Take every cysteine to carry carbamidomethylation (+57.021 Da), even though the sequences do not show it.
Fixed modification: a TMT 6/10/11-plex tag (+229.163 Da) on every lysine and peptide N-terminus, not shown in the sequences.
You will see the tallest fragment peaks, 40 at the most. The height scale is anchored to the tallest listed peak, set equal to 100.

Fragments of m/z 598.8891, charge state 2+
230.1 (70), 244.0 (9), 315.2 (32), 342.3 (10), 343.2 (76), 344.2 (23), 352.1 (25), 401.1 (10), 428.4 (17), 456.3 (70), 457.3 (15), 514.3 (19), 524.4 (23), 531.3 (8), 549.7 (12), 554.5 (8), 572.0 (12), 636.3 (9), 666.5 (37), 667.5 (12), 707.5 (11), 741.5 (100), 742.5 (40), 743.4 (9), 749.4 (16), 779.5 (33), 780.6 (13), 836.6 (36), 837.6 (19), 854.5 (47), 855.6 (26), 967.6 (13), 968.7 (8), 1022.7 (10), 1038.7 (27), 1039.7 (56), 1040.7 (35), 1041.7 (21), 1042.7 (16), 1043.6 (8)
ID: LLPLLGWR
ID confidence: near certain, 99%
Mods: only the fixed ones; Error: -0.6 ppm; Backbone bonds with an ion: 6 of 7; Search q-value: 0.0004
Fragment ions: y4 531.3, y6 741.5, y7 854.5, b1 343.2, b2 456.3, b4 666.5, b5 779.5, b6 836.6, b7 1022.7, y3-NH3 401.1, y4-NH3 514.3, a1 315.2, a2 428.4, b2 M+1 457.3, b4 M+1 667.5, y6 M+1 742.5, b5 M+1 780.6, b6 M+1 837.6, y7 M+1 855.6

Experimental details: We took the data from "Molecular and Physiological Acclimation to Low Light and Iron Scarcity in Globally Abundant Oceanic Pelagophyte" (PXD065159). The analysed material came from Pelagomonas calceolata. Experimental condition: strain: CCMP1756; material: cells; medium: Aquil synthetic seawater; mixed conditions: iron replete, deplete and resupply at high and low light, day and night, plus pooled reference; fraction: 9. Digestion was done with trypsin. Data were collected with CID fragmentation on LTQ Orbitrap Velos. Fragments were measured at unit resolution, so match them within 0.5 m/z.